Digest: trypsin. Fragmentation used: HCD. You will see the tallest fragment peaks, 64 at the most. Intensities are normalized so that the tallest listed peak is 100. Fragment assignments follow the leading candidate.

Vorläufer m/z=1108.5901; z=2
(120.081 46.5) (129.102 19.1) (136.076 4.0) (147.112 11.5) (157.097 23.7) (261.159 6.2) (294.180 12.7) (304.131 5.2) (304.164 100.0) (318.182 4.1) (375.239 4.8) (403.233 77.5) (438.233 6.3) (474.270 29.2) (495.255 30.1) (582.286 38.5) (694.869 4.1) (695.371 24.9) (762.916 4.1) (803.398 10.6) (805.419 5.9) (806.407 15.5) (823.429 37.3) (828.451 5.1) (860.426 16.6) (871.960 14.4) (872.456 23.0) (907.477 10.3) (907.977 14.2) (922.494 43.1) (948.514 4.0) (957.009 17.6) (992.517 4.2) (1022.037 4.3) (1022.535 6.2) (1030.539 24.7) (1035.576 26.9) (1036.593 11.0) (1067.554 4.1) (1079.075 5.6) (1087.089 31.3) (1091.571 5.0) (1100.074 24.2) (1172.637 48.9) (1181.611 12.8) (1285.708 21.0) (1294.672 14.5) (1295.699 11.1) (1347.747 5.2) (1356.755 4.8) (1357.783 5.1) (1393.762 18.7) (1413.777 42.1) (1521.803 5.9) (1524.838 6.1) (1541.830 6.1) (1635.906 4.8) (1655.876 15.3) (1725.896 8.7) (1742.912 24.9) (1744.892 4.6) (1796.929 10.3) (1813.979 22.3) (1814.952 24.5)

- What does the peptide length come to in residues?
  Length: 21 residues.

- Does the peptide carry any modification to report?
  Yes, as follows: carbamylation on the N-terminus.

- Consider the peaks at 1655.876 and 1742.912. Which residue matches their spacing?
  The gap equals 87.036 and corresponds to serine (S), which has a residue mass of 87.032.

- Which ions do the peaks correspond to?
  - 147.112: y1 +K
- 294.180: y2 +F
- 438.233: y4 +GS
- 495.255: y5 +G
- 582.286: y6 +S
- 695.371: y7 +L
- 823.429: y8 +Q
- 922.494: y9 +V
- 1035.576: y10 +I
- 1172.637: y11 +H
- 1285.708: y12 +L
- 1356.755: y13 +A
- 1413.777: y14 +G
- 1541.830: y15 +Q
- 1655.876: y16 +N
- 828.451: y16^2
- 1742.912: y17 +S
- 871.960: y17^2
- 907.477: y18^2 +A
- 957.009: y19^2 +V
- 1030.539: y20^2 +F
- 157.097: b1 +[Carbamyl]-L
- 304.164: b2 +F
- 403.233: b3 +V
- 474.270: b4 +A
- 803.398: b7 +SNQ
- 860.426: b8 +G
- 1181.611: b11 +ALH
- 1294.672: b12 +I
- 1393.762: b13 +V
- 1521.803: b14 +Q
- 805.419: y8-18
- 806.407: y8-17
- 762.916: y15-17^2
- 1725.896: y17-17
- 1796.929: y18-17
- 1022.037: y20-17^2
- 129.102: a1
- 375.239: a3
- 1100.074: precursor-17^2
- 318.182: int(FVA)
- 120.081: Imm-F
- 872.456: y17^2 iso1
- 907.977: y18^2 iso1
- 1022.535: y20-17^2 iso1

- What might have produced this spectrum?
  [Carbamyl]-LFVASNQGALHIVQLSGGSFK
Probability: 0.99

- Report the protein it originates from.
  U3 small nucleolar RNA-associated protein 4 homolog (UTP4, Q969X6), residues 452 to 472.

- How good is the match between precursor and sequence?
  With a calculated m/z of 1108.5948, the error comes to -4.2 ppm.

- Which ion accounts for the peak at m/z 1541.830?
  m/z 1541.830 = y15; the last 15 residues (QGALHIVQLSGGSFK), charge 1+.